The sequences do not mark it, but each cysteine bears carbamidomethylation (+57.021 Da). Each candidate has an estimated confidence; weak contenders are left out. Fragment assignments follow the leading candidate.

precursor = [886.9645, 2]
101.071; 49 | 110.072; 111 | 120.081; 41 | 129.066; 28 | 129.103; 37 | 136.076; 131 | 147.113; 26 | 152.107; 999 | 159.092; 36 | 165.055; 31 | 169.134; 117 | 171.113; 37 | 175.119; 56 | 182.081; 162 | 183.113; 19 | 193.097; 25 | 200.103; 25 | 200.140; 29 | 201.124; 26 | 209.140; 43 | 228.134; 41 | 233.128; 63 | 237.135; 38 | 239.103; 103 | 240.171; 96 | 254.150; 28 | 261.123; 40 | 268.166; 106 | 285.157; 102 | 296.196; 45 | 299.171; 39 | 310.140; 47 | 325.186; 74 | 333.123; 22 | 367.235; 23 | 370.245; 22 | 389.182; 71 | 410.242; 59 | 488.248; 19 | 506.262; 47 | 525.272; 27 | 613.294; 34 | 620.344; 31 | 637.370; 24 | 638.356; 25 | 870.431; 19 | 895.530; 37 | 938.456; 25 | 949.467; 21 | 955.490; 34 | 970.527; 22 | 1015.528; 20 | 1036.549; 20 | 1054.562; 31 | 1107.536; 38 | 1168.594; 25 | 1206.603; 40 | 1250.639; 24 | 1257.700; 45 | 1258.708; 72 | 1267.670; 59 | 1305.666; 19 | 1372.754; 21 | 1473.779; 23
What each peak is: 182.081 -> y1 | 136.076 -> imm. Y | 239.103 -> y2 | 285.157 -> b3 | 325.186 -> internal K(+68.03)AG | 410.242 -> internal NVK(+68.03) | 1267.670 -> b13 | 101.071 -> imm. Q | 506.262 -> y4 | 310.140 -> y3 | 299.171 -> internal ANL | 171.113 -> b2 | 955.490 -> b10 | 1054.562 -> b11 | 525.272 -> b6-NH3 | 1168.594 -> b12 | 638.356 -> b7-NH3 | 938.456 -> b10-NH3 | 1250.639 -> b13-NH3 | 637.370 -> b7-H2O | 367.235 -> internal VK(+68.03)A | 1036.549 -> b11-H2O | 488.248 -> y4-H2O
Proposed peptide: VANLGSLGDQVNVK(+68.03)AGY - 0.90
Molecular formula: C78H125N21O26
Theoretical neutral mass: 1771.9105 Da
Intensity explained: 31%
Backbone bonds with an ion: 9 of 16
From protein: Large ribosomal subunit protein bL9 (rplI, P0A7R3)
Location: 9-25
Organism: Escherichia coli
Cleavage: one end was not made by the enzyme
Residues whose order the peaks leave open: V1-A2, L4-Q10

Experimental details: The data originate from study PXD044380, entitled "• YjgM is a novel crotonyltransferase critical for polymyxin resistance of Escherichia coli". The sample comes from Escherichia coli. Sample conditions: material: whole-cell protein; genotype: wild type; extract: crotonyl-lysine peptide enrichment. Proteins were subjected to digestion with trypsin. The fragmentation method was HCD, and the measurements were made on Q Exactive.